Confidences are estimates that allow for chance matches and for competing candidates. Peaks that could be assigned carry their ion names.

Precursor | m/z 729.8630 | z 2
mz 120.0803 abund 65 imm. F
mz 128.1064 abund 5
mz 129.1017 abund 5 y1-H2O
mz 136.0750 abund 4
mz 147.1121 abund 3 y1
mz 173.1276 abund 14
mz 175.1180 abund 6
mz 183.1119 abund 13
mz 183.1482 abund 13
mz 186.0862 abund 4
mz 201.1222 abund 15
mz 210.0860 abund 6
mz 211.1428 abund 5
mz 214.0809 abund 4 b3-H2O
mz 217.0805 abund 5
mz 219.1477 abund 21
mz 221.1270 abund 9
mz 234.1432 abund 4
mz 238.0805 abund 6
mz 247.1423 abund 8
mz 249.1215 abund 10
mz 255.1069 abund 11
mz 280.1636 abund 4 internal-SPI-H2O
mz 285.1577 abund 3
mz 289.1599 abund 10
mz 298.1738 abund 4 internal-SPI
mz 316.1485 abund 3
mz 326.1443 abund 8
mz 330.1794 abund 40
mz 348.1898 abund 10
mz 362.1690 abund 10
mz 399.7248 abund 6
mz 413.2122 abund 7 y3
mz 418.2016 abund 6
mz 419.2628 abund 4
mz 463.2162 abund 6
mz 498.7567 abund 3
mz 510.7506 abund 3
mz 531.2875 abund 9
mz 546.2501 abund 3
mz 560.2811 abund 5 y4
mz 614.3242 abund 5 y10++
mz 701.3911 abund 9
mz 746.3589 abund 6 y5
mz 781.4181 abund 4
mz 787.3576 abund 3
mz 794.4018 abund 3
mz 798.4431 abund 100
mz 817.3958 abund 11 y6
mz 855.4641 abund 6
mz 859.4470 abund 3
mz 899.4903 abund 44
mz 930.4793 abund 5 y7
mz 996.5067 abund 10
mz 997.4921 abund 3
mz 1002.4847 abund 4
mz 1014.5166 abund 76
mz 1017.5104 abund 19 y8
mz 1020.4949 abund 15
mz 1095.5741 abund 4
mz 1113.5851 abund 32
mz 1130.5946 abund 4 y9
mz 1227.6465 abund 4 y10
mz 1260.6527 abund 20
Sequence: GSSPISIAWFHEK
Conf.: good
Alternatives: n/a
PTMs: none; Monoisotopic mass: 1457.7303 Da; Precursor mass error: -12.9 ppm; Share of listed intensity explained: 20%; Bonds covered: 9 of 12; From protein: Titin (Ttn, A2ASS6); Position in protein: 6713-6725; Species: Mus musculus; Termini: one end was not made by the enzyme

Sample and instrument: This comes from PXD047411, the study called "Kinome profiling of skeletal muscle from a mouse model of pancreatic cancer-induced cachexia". Sample origin: Mus musculus. The sample: strain: C57BL/6J; material: quadriceps muscle; extract: multiplexed kinase inhibitor bead enrichment. Digestion enzyme: trypsin. Acquired on Q Exactive HF with HCD.